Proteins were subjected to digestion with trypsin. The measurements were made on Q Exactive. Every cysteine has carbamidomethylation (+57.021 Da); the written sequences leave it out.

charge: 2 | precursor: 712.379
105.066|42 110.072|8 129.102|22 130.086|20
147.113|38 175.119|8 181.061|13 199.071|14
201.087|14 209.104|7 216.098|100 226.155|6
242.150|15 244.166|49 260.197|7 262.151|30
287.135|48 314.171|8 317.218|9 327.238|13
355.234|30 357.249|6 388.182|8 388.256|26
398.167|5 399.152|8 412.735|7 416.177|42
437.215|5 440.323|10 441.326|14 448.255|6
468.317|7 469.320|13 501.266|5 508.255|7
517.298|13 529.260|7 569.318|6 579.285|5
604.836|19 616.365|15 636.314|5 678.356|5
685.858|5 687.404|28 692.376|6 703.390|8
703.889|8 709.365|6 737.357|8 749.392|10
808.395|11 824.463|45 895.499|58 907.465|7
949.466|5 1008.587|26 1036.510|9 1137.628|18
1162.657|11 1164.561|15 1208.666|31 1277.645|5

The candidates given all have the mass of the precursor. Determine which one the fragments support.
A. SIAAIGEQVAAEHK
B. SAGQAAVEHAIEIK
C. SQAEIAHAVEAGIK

Answer: C

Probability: 0.99
Peak labels: 216.098: b2; 895.499: y9; 287.135: b3; 824.463: y8; 416.177: b4; 147.113: y1; 1208.666: y12; 687.404: y7; 1008.587: y10; 388.256: y4; 129.102: y1-H2O; 130.086: y1-NH3; 604.836: y12^2; 1137.628: y11; 242.150: int(AGI); 1164.561: b12; 616.365: y6; 201.087: int(AE); 199.071: b2-NH3; 517.298: y5; 808.395: b8; 317.218: y3; 1036.510: b10; 737.357: b7; 110.072: imm H; 388.182: a4; 314.171: int(AEI); 399.152: b4-NH3; 529.260: b5; 907.465: b9; 412.735: y8^2; 260.197: y2; 209.104: int(AH); 569.318: y11^2; 448.255: y9^2; 709.365: a7; 501.266: a5; 1277.645: b13; 398.167: b4-H2O; 437.215: int(HAVE)